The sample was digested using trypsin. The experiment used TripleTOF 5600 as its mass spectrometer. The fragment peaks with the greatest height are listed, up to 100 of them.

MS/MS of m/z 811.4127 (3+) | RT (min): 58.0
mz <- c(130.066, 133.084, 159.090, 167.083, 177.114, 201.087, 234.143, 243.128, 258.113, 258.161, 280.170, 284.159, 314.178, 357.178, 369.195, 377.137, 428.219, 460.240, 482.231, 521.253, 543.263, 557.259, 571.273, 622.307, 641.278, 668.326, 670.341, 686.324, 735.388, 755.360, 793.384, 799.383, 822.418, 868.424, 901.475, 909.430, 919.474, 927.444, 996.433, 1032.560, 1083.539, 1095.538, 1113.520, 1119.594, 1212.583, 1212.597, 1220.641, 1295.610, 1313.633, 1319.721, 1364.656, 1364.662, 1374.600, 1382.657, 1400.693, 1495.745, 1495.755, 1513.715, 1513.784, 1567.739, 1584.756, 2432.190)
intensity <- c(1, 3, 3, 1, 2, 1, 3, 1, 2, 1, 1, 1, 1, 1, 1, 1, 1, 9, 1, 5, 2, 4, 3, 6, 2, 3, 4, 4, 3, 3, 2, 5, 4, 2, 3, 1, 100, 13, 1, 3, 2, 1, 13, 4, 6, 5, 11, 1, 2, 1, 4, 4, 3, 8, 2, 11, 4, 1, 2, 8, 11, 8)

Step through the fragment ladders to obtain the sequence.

Precursor at m/z 811.4127 and 3+, hence neutral mass 2431.216 Da.

The y-ion series, read from the C-terminus, with a start of 19.018 (water plus a proton):
y2 234.143: +215.125 = a gap that may be K + S (this step gives no order)
y? 521.253: +287.110 = a gap that may be T + W (this step gives no order)
y? 622.307: +101.054 = T
y? 735.388: +113.081 = L/I
y? 822.418: +87.030 = S
y? 919.474: +97.056 = P
y? 1032.560: +113.086 = L/I
y? 1119.594: +87.034 = S
y? 1220.641: +101.047 = T
y? 1319.721: +99.080 = V
MH+ minus the last y ion: 1112.50 = a stretch of undetermined residues

The b ions, taken from the N-terminus, build up from a proton (1.007):
b? 357.178: +356.171 = a stretch of undetermined residues
b? 428.219: +71.041 = A
b? 557.259: +129.040 = E
b? 670.341: +113.082 = L/I
b? 799.383: +129.042 = E
b? 927.444: +128.061 = Q
b? 1113.520: +186.076 = W
b? 1212.583: +99.063 = V
b? 1313.633: +101.050 = T

Sequence with mass gaps: [356.171]AELEQWVTSLPSLT[287.110][215.125]. Mass does not tell L from I, so L stands for either.

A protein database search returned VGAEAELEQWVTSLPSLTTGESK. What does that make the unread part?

Gap 356.171 -> VGAE (356.170)
Gap 287.110 -> TGE (287.112)
Gap 215.125 -> SK (215.127)
Peptide mass: 2431.212 Da (calculated).

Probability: 99%
Assigned peaks:
m/z 919.47: y9
m/z 927.44: b9
m/z 1113.52: b10
m/z 1495.75: b14-H2O
m/z 1220.64: y12
m/z 460.24: y9²⁺
m/z 1382.66: b13-H2O
m/z 1212.58: b11
m/z 622.31: y6
m/z 799.38: b8
m/z 521.25: y5
m/z 670.34: b7
m/z 822.42: y8
m/z 557.26: b6
m/z 1119.59: y11
m/z 159.09: immonium W
m/z 735.39: y7
m/z 1032.56: y10
m/z 901.48: y9-H2O
m/z 234.14: y2
m/z 1400.69: b13
m/z 1313.63: b12
m/z 428.22: b5
m/z 1295.61: b12-H2O
m/z 909.43: b9-H2O
m/z 1319.72: y13
m/z 357.18: b4
m/z 201.09: AE internal